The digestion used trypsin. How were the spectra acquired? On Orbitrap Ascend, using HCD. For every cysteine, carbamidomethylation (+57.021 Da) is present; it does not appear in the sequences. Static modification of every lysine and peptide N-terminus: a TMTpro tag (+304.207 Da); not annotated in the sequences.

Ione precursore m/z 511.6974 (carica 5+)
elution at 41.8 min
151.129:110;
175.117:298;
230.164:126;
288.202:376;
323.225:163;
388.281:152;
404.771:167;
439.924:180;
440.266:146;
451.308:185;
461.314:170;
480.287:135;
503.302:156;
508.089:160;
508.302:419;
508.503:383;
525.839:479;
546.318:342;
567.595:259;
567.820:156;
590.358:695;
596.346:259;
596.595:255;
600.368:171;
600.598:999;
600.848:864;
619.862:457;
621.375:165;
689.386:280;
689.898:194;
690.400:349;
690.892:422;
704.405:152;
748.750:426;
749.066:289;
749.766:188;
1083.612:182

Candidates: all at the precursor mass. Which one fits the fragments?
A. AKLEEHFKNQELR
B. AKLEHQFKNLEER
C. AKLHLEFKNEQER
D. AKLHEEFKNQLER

(A)
b and y ions matched to peaks: 7 for A, 3 for B, 2 for C and 4 for D.

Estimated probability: 99%
Interpreted peaks: y1 +R = 175.117, y2 +L = 288.202, y6^2+ = 546.318, y7^2+ +F = 619.862, b2^2+ +AK = 404.771, b3^2+ +L = 461.314, b4^2+ +E = 525.839, b5^2+ +E = 590.358, precursor-H2O^5+ = 508.089, precursor-NH3^5+ = 508.302, precursor-NH3^5+ iso1 = 508.503